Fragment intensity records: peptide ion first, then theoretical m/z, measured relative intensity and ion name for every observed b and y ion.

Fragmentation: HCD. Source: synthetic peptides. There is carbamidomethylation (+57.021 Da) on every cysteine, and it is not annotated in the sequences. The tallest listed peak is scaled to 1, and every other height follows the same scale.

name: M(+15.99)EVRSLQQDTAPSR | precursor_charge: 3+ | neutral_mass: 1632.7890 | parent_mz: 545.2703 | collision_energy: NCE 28
Peak | m/e | I(rel) | annotation
1 | 175.119 | 0.07 | y1
2 | 180.106 | 0.09 | y3++
3 | 215.624 | 0.03 | y4++
4 | 262.151 | 0.02 | y2
5 | 266.148 | 0.02 | y5++
6 | 266.631 | 0.01 | b4++
7 | 277.085 | 0.17 | b2
8 | 310.147 | 0.06 | b5++
9 | 359.204 | 0.84 | y3
10 | 366.689 | 0.10 | b6++
11 | 376.154 | 0.11 | b3
12 | 387.691 | 0.09 | y7++
13 | 430.241 | 0.55 | y4
14 | 430.718 | 0.48 | b7++
15 | 451.720 | 0.04 | y8++
16 | 494.748 | 0.18 | b8++
17 | 508.262 | 0.01 | y9++
18 | 531.289 | 1.00 | y5
19 | 552.261 | 0.26 | b9++
20 | 602.785 | 0.16 | b10++
21 | 619.287 | 0.09 | b5
22 | 629.829 | 0.27 | y11++
23 | 638.304 | 0.02 | b11++
24 | 646.315 | 0.91 | y6
25 | 679.363 | 0.50 | y12++
26 | 732.371 | 0.53 | b6
27 | 743.884 | 0.20 | y13++
28 | 774.374 | 0.69 | y7
29 | 860.429 | 0.46 | b7
30 | 902.433 | 0.08 | y8
31 | 988.488 | 0.04 | b8
32 | 1103.515 | 0.03 | b9

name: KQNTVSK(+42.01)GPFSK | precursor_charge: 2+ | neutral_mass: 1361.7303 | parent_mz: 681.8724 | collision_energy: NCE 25
Peak | m/e | I(rel) | annotation
1 | 147.113 | 0.56 | y1
2 | 234.145 | 0.35 | y2
3 | 257.161 | 0.08 | b2
4 | 371.204 | 0.08 | b3
5 | 472.251 | 0.44 | b4
6 | 478.266 | 0.19 | y4
7 | 535.287 | 0.68 | y5
8 | 571.320 | 0.37 | b5
9 | 608.820 | 0.57 | b11++
10 | 617.825 | 0.74 | y11++
11 | 658.352 | 0.17 | b6
12 | 705.393 | 0.28 | y6
13 | 792.425 | 1.00 | y7
14 | 828.457 | 0.26 | b7
15 | 885.479 | 0.15 | b8
16 | 992.541 | 0.24 | y9
17 | 1106.584 | 0.97 | y10
18 | 1129.600 | 0.27 | b10
19 | 1216.632 | 0.36 | b11
20 | 1234.643 | 0.85 | y11

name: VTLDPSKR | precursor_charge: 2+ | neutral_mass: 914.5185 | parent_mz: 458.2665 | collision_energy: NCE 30
Peak | m/e | I(rel) | annotation
1 | 175.119 | 0.15 | y1
2 | 201.123 | 0.28 | b2
3 | 244.153 | 0.11 | y4++
4 | 301.666 | 0.05 | y5++
5 | 358.208 | 0.12 | y6++
6 | 390.246 | 0.02 | y3
7 | 408.732 | 0.29 | y7++
8 | 429.234 | 0.04 | b4
9 | 487.299 | 1.00 | y4
10 | 602.326 | 0.36 | y5
11 | 715.410 | 0.39 | y6
12 | 816.457 | 0.17 | y7

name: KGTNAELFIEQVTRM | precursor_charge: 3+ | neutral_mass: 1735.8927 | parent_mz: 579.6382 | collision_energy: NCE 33
Peak | m/e | I(rel) | annotation
1 | 150.058 | 0.09 | y1
2 | 301.151 | 0.02 | b6++
3 | 306.159 | 0.11 | y2
4 | 317.671 | 0.02 | y5++
5 | 357.693 | 0.04 | b7++
6 | 407.207 | 0.48 | y3
7 | 431.227 | 0.05 | b8++
8 | 438.734 | 0.02 | y7++
9 | 472.251 | 0.05 | b5
10 | 487.769 | 0.02 | b9++
11 | 506.276 | 0.47 | y4
12 | 601.294 | 0.29 | b6
13 | 616.320 | 0.03 | b11++
14 | 634.334 | 0.68 | y5
15 | 714.378 | 0.67 | b7
16 | 716.378 | 0.04 | b13++
17 | 763.377 | 0.79 | y6
18 | 794.428 | 0.05 | b14++
19 | 861.446 | 1.00 | b8
20 | 876.461 | 0.26 | y7
21 | 974.531 | 0.22 | b9
22 | 1023.529 | 0.05 | y8
23 | 1103.573 | 0.07 | b10
24 | 1231.632 | 0.02 | b11

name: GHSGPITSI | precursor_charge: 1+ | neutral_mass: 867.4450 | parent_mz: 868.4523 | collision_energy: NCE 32
Peak | m/e | I(rel) | annotation
1 | 195.088 | 1.00 | b2
2 | 219.134 | 0.05 | y2
3 | 282.120 | 0.76 | b3
4 | 320.182 | 0.29 | y3
5 | 339.141 | 0.55 | b4
6 | 436.194 | 0.13 | b5
7 | 530.318 | 0.52 | y5
8 | 549.278 | 0.89 | b6
9 | 587.340 | 0.33 | y6
10 | 650.326 | 0.53 | b7
11 | 674.372 | 0.20 | y7
12 | 737.358 | 0.31 | b8
13 | 811.431 | 0.18 | y8

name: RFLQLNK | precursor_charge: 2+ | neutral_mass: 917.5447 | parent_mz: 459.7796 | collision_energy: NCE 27
Peak | m/e | I(rel) | annotation
1 | 147.113 | 0.46 | y1
2 | 261.156 | 0.49 | y2
3 | 273.163 | 0.16 | b4++
4 | 304.177 | 0.07 | b2
5 | 329.705 | 0.03 | b5++
6 | 374.240 | 0.13 | y3
7 | 386.727 | 0.01 | b6++
8 | 417.261 | 0.30 | b3
9 | 502.298 | 0.04 | y4
10 | 545.319 | 0.96 | b4
11 | 615.382 | 0.04 | y5
12 | 658.404 | 1.00 | b5
13 | 762.451 | 0.05 | y6
14 | 772.446 | 0.79 | b6

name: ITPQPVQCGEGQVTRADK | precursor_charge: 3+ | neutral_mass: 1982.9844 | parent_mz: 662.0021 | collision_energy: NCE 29
Peak | m/e | I(rel) | annotation
1 | 147.113 | 0.01 | y1
2 | 215.139 | 0.08 | b2
3 | 437.741 | 0.02 | y8++
4 | 590.326 | 0.02 | y5
5 | 610.788 | 0.02 | y11++
6 | 674.817 | 0.05 | y12++
7 | 689.394 | 0.02 | y6
8 | 724.352 | 0.03 | y13++
9 | 772.878 | 1.00 | y14++
10 | 836.907 | 0.03 | y15++
11 | 874.474 | 0.03 | y8
12 | 885.434 | 0.34 | y16++
13 | 935.957 | 0.02 | y17++
14 | 1060.538 | 0.01 | y10
15 | 1220.569 | 0.02 | y11
16 | 1348.627 | 0.02 | y12
17 | 1544.749 | 0.03 | y14

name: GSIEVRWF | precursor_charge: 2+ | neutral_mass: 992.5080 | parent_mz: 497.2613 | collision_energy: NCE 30
Peak | m/e | I(rel) | annotation
1 | 145.061 | 0.06 | b2
2 | 166.086 | 0.39 | y1
3 | 258.145 | 0.03 | b3
4 | 352.166 | 0.03 | y2
5 | 387.187 | 0.04 | b4
6 | 425.235 | 0.06 | y6++
7 | 508.267 | 0.15 | y3
8 | 607.335 | 0.60 | y4
9 | 642.357 | 0.08 | b6
10 | 736.378 | 1.00 | y5
11 | 849.462 | 0.15 | y6